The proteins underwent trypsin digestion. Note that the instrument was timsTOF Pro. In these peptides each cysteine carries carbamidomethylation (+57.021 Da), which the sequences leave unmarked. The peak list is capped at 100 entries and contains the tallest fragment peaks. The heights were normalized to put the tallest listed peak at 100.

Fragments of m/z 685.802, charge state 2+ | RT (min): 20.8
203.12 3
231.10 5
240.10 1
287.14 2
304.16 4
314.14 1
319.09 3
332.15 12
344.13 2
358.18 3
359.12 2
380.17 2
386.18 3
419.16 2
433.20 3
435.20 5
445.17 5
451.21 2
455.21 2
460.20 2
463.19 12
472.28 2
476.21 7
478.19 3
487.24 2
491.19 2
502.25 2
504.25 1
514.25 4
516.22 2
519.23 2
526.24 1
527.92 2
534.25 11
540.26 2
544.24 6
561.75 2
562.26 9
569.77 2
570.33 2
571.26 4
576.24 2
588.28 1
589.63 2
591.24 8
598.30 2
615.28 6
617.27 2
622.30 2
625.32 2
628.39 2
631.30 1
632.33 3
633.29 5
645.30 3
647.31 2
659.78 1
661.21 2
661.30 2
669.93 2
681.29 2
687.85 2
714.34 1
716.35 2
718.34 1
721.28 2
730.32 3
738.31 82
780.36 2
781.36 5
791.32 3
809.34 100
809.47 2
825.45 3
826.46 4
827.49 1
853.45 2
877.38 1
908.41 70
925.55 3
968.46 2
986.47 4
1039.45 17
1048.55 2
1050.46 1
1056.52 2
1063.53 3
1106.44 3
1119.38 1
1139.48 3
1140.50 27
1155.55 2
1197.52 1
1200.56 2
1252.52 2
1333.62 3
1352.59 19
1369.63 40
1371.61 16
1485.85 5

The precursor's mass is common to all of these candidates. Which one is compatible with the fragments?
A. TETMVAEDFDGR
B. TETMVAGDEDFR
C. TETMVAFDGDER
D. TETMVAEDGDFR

Candidate C, TETMVAFDGDER. Matched ions (b and y): 9 for A, 10 for B, 13 for C and 9 for D.

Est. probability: 0.99
Ions assigned: 304.16: y2+ +ER, 476.21: y4+ +GD, 591.24: y5+ +D, 738.31: y6+ +F, 809.34: y7+ +A, 908.41: y8+ +V, 1039.45: y9+ +M, 1140.50: y10+ +T, 231.10: b2+ +TE, 463.19: b4+ +TM, 562.26: b5+ +V, 633.29: b6+ +A, 780.36: b7+ +F, 287.14: y2-NH3+, 721.28: y6-NH3+, 791.32: y7-H2O+, 561.75: y10-H2O++, 1252.52: y11-NH3+, 314.14: b3-H2O+, 445.17: b4-H2O+, 544.24: b5-H2O+, 615.28: b6-H2O+, 877.38: b8-H2O+